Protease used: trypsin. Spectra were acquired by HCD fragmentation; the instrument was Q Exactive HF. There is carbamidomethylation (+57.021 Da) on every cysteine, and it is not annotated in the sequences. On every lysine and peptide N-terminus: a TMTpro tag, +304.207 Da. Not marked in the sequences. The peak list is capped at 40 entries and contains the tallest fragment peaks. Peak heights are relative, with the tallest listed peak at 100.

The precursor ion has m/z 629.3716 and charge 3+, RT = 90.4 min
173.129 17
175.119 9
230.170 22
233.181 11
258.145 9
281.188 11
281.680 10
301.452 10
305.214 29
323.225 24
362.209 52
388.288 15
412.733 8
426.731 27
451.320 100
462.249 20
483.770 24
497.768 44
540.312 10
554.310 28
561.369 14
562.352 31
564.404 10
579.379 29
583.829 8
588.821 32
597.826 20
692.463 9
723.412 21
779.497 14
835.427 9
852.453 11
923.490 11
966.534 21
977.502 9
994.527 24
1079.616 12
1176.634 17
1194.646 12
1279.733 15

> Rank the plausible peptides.
1. RFDEAALSIQK, probability 99%

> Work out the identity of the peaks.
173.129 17 n/a
175.119 9 n/a
230.170 22 n/a
233.181 11 n/a
258.145 9 n/a
281.188 11 n/a
281.680 10 y_2-NH3 2+
301.452 10 n/a
305.214 29 cleaved tag
323.225 24 n/a
362.209 52 b_3 2+
388.288 15 n/a
412.733 8 n/a
426.731 27 b_4 2+
451.320 100 y_1
462.249 20 b_5 2+
483.770 24 n/a
497.768 44 b_6 2+
540.312 10 n/a
554.310 28 b_7 2+
561.369 14 y_2-H2O
562.352 31 y_2-NH3
564.404 10 n/a
579.379 29 y_2
583.829 8 n/a
588.821 32 b_8-H2O 2+
597.826 20 b_8 2+
692.463 9 y_3
723.412 21 b_3
779.497 14 y_4
835.427 9 b_4-NH3
852.453 11 b_4
923.490 11 b_5
966.534 21 a_6
977.502 9 b_6-NH3
994.527 24 b_6
1079.616 12 n/a
1176.634 17 b_8-H2O
1194.646 12 b_8
1279.733 15 n/a

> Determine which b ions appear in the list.
b3, b4, b5, b6, b7 and b8.

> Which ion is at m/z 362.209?
m/z 362.209 is b_3 2+: the first 3 residues (RFD), charge 2+.